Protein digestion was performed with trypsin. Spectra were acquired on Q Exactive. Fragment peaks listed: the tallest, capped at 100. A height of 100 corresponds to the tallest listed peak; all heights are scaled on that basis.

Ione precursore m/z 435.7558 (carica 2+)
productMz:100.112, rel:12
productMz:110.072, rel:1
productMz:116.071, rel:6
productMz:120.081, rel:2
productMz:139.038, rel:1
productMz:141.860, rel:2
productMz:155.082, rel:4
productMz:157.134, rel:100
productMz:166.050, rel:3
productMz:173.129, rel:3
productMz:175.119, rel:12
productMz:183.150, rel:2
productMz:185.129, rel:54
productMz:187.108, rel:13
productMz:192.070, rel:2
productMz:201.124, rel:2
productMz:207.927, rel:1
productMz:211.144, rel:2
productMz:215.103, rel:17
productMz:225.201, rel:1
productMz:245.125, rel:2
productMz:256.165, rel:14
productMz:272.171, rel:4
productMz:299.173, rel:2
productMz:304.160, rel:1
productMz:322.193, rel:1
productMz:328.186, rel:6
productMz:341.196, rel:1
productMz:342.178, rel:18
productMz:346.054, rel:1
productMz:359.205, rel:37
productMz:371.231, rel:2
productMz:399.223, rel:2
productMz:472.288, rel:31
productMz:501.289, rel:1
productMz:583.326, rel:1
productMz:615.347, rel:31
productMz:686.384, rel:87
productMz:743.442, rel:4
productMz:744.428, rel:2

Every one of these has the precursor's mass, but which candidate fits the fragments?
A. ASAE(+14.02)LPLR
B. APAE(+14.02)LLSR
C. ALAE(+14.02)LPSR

The answer is C.

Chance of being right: 0.90
Fragment annotation:
- a2, 157.13
- y6, 686.38
- b2, 185.13
- y3, 359.21
- y4, 472.29
- y5, 615.35
- y3-NH3, 342.18
- internal-AE(+14.02), 215.10
- b3, 256.17
- internal-AE(+14.02)-CO, 187.11
- y1, 175.12
- internal-LAE(+14.02), 328.19
- b4, 399.22
- internal-LP, 211.14
- y5-H2O++, 299.17
- internal-LP-CO, 183.15
- y2-NH3, 245.13
- a4, 371.23
- y3-H2O, 341.20